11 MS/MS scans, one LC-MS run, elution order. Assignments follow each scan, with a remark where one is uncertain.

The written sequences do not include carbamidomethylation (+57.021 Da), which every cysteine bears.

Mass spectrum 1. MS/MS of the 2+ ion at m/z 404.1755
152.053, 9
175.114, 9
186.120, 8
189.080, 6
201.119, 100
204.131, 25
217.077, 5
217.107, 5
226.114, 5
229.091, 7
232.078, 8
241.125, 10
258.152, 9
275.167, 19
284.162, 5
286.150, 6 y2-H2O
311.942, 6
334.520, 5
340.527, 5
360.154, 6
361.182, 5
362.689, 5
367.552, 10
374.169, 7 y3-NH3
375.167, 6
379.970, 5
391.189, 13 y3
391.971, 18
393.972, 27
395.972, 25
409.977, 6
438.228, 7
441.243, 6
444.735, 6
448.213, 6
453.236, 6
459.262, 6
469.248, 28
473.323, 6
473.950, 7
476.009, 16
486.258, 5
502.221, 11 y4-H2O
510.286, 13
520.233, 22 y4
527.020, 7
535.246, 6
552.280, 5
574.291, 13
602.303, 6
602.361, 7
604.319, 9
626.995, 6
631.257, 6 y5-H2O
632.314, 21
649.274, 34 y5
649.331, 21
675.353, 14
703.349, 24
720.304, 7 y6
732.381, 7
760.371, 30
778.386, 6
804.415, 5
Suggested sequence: SAEESER - 85%
Elemental formula: C30H50N10O16
Explained intensity: 14%
Peptide ends: one end was not made by the enzyme

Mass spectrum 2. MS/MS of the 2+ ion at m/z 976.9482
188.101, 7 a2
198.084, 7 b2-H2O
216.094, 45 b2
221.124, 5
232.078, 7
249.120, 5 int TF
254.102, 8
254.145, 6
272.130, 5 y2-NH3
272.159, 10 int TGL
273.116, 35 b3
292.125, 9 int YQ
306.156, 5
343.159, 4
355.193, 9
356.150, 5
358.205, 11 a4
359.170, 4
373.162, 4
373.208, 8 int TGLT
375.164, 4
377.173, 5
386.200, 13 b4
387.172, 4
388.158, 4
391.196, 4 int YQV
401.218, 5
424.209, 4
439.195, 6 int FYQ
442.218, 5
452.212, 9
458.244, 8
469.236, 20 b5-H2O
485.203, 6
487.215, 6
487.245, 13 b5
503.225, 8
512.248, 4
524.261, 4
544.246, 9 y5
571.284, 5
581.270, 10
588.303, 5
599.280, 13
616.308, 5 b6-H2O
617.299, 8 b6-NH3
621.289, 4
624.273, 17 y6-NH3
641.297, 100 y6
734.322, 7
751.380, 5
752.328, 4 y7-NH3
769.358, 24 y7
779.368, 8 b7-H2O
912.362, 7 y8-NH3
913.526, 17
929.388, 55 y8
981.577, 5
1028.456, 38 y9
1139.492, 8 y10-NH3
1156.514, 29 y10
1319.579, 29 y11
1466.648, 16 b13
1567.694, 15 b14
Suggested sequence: NTGLTFYQVCQPGTD(-h2o)NR - 60% / NTGLTFYQVCQPGT(-h2o)DNR - 30%

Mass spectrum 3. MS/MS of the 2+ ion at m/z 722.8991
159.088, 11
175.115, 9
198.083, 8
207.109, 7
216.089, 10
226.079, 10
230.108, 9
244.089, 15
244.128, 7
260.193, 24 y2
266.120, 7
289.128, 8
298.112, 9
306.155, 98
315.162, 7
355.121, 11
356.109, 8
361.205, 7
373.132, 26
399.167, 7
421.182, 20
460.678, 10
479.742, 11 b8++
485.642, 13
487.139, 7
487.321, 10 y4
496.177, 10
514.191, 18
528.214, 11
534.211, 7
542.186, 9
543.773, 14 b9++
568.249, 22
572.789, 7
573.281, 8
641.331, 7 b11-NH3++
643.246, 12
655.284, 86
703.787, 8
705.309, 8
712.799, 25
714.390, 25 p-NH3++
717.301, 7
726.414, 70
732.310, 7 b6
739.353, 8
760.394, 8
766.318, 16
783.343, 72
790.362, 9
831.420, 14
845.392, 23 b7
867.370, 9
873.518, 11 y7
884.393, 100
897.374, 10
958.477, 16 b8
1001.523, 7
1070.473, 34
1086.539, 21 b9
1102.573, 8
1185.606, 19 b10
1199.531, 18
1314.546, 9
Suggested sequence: KFD(-h2o)QACLIQVIK - 85%
Elemental formula: C66H109N17O17S
Explained intensity: 16%

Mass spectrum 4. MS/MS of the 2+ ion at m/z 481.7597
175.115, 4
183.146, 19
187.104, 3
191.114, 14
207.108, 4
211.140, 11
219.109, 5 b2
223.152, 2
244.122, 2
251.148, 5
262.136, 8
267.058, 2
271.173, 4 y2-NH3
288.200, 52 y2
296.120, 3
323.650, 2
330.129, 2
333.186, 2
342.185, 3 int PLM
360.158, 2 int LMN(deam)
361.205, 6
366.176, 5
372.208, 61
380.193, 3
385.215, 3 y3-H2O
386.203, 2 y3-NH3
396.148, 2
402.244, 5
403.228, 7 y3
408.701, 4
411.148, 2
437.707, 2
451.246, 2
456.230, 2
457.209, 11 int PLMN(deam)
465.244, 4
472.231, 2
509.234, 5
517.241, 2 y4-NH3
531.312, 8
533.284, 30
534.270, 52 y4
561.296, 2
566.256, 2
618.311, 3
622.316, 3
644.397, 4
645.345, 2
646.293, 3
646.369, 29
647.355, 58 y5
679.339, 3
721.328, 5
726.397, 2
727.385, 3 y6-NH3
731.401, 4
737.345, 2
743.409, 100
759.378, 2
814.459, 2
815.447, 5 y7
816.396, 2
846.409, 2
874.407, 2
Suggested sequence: FAPLMN(deam)IR - 80% / FAPLMNIR isolated at M+1 - 15%

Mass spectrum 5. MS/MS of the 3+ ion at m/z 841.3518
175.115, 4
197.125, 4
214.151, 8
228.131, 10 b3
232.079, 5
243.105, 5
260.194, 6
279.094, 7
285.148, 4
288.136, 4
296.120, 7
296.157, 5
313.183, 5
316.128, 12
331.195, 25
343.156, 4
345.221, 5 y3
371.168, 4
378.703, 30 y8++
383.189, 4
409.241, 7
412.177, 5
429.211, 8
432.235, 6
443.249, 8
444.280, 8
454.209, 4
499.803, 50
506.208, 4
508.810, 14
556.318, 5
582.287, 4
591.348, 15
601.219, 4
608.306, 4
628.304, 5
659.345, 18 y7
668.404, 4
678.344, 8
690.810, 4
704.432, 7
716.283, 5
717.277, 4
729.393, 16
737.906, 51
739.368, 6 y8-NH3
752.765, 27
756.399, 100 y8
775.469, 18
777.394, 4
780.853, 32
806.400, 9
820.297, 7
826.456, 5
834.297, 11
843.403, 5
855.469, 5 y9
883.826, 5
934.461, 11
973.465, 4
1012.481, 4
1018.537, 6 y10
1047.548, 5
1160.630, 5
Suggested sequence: GAVVDDYQDAEMGDYVPGGAEAVR with a calcium ion in place of two protons (+37.947 Da); the site is not settled - 40%

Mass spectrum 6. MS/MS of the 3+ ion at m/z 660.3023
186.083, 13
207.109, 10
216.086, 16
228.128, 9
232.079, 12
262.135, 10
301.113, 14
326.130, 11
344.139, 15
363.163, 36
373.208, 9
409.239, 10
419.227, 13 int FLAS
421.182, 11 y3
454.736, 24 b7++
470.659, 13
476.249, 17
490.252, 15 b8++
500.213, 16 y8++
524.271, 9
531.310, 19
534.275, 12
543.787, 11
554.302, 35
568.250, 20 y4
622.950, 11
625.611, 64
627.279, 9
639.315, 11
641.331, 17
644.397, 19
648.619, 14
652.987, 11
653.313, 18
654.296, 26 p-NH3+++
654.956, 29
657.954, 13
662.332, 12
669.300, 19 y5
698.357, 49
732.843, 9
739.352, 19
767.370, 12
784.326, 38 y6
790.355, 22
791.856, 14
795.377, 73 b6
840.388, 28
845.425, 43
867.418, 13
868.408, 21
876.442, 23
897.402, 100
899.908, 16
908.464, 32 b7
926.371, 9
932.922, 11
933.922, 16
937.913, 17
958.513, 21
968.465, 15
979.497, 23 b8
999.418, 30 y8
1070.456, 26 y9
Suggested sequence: RQFDTFLASQDTFMDR isolated at M+1 - 90%
Elemental formula: C86H128N24O28S
Explained intensity: 27%

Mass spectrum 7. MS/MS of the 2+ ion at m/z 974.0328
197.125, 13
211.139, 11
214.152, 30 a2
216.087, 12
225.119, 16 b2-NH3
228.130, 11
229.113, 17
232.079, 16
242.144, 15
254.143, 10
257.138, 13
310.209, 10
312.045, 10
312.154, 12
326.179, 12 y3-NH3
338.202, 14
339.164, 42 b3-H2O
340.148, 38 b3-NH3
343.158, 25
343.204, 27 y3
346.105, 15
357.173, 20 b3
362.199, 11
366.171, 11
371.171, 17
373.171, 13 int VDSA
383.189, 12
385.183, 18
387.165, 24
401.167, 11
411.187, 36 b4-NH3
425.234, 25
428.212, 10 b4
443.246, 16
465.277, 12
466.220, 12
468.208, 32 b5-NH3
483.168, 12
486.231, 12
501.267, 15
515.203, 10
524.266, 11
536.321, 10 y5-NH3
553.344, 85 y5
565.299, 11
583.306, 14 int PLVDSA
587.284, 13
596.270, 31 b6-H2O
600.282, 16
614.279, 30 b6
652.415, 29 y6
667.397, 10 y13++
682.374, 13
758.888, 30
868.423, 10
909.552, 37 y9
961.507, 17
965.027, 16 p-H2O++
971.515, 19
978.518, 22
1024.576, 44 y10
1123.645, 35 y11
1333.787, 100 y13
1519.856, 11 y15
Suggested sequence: QLN(deam)AGEPLVDSAVVPLPAR - 95%
Elemental formula: C86H143N23O28
Explained intensity: 56%

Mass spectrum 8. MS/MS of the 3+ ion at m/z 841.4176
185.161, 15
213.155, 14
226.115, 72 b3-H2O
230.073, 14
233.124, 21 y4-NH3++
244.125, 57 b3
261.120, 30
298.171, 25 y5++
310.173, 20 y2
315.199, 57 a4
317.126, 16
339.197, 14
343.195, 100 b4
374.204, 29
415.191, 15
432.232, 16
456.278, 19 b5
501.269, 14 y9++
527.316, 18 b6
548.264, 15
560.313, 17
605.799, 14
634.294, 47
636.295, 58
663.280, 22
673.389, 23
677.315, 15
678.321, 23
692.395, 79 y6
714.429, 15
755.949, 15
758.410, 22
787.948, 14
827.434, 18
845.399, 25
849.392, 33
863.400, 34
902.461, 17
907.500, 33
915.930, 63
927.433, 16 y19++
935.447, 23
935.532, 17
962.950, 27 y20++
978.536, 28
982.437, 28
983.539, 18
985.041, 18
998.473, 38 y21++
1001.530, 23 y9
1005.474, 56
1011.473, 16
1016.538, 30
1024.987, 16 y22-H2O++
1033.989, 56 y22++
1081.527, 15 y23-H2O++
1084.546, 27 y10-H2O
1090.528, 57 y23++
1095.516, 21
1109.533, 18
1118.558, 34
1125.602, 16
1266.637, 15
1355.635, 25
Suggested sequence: ATAVIAAATALGGEGGATPPDPLTAYK with a calcium ion in place of two protons (+37.947 Da); the site is not settled - 40%

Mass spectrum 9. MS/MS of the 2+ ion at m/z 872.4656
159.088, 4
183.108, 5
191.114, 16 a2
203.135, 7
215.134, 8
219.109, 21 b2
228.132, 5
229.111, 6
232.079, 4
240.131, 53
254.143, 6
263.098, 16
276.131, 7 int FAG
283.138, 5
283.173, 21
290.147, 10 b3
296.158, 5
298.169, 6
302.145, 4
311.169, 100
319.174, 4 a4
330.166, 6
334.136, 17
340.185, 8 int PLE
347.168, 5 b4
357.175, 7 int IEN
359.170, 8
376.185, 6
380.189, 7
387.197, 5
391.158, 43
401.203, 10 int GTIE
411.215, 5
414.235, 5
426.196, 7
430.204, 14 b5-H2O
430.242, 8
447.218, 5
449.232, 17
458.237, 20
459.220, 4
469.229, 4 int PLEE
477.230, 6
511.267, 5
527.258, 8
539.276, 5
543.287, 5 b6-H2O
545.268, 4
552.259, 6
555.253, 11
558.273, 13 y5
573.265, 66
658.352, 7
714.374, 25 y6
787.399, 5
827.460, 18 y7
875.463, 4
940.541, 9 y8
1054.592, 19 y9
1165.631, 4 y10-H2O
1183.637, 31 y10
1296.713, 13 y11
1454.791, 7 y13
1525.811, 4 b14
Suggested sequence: AFAGTIENLIRPLEEA - 99%
Elemental formula: C78H126N20O25
Explained intensity: 32%
Peptide ends: one end was not made by the enzyme

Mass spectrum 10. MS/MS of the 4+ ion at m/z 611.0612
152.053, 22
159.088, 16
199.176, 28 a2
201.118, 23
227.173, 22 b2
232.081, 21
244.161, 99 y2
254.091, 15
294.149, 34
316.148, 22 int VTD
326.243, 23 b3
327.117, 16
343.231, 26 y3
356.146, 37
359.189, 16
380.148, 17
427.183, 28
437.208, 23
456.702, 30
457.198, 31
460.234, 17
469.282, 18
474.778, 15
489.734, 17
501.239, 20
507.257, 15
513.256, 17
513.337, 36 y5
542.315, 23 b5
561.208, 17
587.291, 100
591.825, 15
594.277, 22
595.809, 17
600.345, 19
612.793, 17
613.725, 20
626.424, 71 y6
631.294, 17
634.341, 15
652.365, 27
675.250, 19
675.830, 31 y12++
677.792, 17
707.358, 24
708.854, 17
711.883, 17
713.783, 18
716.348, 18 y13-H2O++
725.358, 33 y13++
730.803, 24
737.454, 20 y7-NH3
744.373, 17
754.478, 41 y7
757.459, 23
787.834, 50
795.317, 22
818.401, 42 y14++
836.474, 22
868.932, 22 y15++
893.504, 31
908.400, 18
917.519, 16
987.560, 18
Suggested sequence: ILVTDYTWVDDTNIQLAVVPK with a calcium ion in place of two protons (+37.947 Da); the site is not settled - 90%

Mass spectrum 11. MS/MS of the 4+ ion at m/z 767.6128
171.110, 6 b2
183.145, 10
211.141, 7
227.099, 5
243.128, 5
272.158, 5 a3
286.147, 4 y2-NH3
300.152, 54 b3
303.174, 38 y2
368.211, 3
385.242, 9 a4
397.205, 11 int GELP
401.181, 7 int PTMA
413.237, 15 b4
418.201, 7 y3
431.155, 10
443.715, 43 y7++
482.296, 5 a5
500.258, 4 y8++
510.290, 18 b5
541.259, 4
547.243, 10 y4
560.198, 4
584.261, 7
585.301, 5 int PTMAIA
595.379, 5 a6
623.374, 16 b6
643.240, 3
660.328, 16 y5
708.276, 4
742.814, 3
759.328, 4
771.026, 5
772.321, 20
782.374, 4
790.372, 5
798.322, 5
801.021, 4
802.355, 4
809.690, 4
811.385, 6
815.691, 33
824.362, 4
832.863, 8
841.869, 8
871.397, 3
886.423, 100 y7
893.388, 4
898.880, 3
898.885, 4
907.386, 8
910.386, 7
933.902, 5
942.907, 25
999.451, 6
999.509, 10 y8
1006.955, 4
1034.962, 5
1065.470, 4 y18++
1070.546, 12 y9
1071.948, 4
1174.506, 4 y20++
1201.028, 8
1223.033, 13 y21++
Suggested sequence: IGELPIPSMDETYPTMAIALPELEDQR with a potassium ion in place of a proton (+37.956 Da); the site is not settled - 90%

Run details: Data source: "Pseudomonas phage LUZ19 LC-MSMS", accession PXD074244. The biological material was derived from Pseudomonas phage LUZ19. Proteomic characterisation of purified virions of the lytic Pseudomonas aeruginosa phage LUZ19, done alongside cryo-electron microscopy of the virion structure and cryo-electron tomography of its attachment to host cells. A single sample was analysed to identify the virion proteins. SDT buffer lysis (SDS, DTT, 95°C), FASP trypsin digestion; nanoLC on Acclaim PepMap C18 (100 min gradient) with Impact II QTOF, CaptiveSpray nanoBooster, data-dependent CID MS/MS. Protease for the digest: trypsin. Instrument for these spectra: impact II.